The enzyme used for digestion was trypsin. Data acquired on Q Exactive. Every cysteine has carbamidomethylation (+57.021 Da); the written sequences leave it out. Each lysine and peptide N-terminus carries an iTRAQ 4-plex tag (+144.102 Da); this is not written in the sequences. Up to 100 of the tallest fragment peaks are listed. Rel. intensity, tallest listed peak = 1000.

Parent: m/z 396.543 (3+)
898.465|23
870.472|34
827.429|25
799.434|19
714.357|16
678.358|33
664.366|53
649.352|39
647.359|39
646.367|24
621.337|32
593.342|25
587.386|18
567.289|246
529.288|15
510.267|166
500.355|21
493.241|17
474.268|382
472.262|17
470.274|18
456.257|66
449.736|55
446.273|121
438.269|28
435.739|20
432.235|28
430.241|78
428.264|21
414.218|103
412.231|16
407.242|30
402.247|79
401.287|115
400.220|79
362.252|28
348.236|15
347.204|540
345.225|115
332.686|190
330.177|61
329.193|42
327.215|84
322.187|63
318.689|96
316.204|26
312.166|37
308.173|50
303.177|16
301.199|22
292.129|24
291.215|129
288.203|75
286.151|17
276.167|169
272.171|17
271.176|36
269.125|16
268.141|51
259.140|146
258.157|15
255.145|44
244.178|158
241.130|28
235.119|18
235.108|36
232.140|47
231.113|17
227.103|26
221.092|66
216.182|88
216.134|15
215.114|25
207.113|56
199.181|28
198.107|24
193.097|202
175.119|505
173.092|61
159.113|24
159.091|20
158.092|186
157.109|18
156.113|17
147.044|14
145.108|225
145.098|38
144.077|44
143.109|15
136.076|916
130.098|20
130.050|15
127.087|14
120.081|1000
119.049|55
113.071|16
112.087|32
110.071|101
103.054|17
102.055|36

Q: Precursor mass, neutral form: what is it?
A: Mass (neutral) 1186.607 Da, computed as (m/z − 1.00728) × 3.

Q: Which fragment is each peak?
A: 175.12 [y1], 276.17 [y2], 347.20 [y3], 510.27 [y4], 567.29 [y5], 714.36 [y6], 244.18 [b1], 345.23 [b2], 474.27 [b3], 621.34 [b4], 678.36 [b5], 157.11 [y1-H2O], 158.09 [y1-NH3], 258.16 [y2-H2O], 259.14 [y2-NH3], 329.19 [y3-H2O], 330.18 [y3-NH3], 493.24 [y4-NH3], 327.22 [b2-H2O], 456.26 [b3-H2O], 216.18 [a1], 446.27 [a3], 593.34 [a4], 145.10 [internal AT-CO], 173.09 [internal AT], 193.10 [internal GY-CO], 207.11 [internal YA-CO], 221.09 [internal GY], 235.11 [internal YA], 292.13 [internal GYA], 102.06 [immonium E], 112.09 [immonium R-NH3], 120.08 [immonium F], 136.08 [immonium Y], 145.11 [cleaved tag]

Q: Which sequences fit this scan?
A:
1. VTEFGYATR | very high